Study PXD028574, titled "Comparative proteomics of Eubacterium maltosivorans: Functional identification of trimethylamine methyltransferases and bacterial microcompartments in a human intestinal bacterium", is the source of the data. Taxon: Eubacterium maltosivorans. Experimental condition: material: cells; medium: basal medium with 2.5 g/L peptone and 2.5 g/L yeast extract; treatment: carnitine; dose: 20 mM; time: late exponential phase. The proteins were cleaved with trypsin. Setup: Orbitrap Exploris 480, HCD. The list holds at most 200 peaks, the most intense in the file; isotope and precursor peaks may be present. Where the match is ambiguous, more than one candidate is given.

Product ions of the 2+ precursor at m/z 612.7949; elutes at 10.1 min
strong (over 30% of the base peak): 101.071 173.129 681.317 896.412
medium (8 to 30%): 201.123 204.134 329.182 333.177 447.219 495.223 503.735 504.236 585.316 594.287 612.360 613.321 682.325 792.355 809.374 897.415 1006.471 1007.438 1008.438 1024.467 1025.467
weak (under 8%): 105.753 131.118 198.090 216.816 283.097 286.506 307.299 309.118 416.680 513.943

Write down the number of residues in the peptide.
The peptide has 11 residues.

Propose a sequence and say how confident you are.
#1 SLQSQSFNEGK | 99%

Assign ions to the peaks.
ion	m/z
Q immonium	101.071
a(2)	173.129
b(2)	201.123
y(2)	204.134
b(3)	329.182
y(3)	333.177
y(4)	447.219
y(9)-H2O 2+	503.735
y(9)-H2O 2+ 13C	504.236
y(5)	594.287
y(6)	681.317
y(6) 13C	682.325
y(7)-NH3	792.355
y(7)	809.374
y(8)	896.412
y(8) 13C	897.415
y(9)-NH3	1007.438
y(9)-NH3 13C	1008.438
y(9)	1024.467
y(9) 13C	1025.467

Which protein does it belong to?
Uroporphyrinogen decarboxylase (URO-D) domain-containing protein (CPZ25_017860, A0A4P9CBX7), residues 87 to 97.

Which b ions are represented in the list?
b2 and b3.

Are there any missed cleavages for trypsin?
The peptide contains none.